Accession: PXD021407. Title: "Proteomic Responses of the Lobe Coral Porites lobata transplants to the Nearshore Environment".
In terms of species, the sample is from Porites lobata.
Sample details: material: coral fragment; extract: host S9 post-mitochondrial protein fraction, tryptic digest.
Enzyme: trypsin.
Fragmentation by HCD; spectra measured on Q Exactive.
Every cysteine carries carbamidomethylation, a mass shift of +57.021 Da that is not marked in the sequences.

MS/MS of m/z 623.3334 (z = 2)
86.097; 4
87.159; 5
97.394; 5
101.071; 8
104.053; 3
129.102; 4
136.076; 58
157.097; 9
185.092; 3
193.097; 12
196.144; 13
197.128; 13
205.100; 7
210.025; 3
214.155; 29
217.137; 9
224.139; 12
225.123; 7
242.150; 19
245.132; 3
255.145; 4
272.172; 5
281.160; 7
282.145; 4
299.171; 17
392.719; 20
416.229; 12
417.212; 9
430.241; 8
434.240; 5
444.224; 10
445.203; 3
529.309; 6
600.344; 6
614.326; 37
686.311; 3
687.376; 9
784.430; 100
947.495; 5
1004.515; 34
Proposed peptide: QLGYPSAVSAPR
Probability: 0.99
PTMs: none; Chemical formula: C55H88N16O17; Precursor mass error: +0.7 ppm; Explained intensity: 80%; Bonds covered: 8 of 11; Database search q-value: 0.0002; Species: Porites lobata; Order not shown by the fragments: Q1-L2, S9-A10, P11-R12
Interpreted peaks: 784.43 [y(8)], 136.08 [immonium Y], 614.33 [p-H2O++], 1004.52 [y(10)], 214.16 [a(2)], 392.72 [y(8)++], 242.15 [b(2)], 299.17 [b(3)], 224.14 [b(2)-H2O], 444.22 [b(4)-H2O], 687.38 [y(7)], 157.10 [PS-CO internal], 101.07 [a(1)], 430.24 [y(4)], 281.16 [b(3)-H2O], 225.12 [b(2)-NH3], 529.31 [y(5)], 600.34 [y(6)], 947.50 [y(9)], 272.17 [y(2)], 86.10 [immonium L/I], 282.15 [b(3)-NH3], 255.15 [y(2)-NH3], 185.09 [PS internal], 445.20 [b(4)-NH3]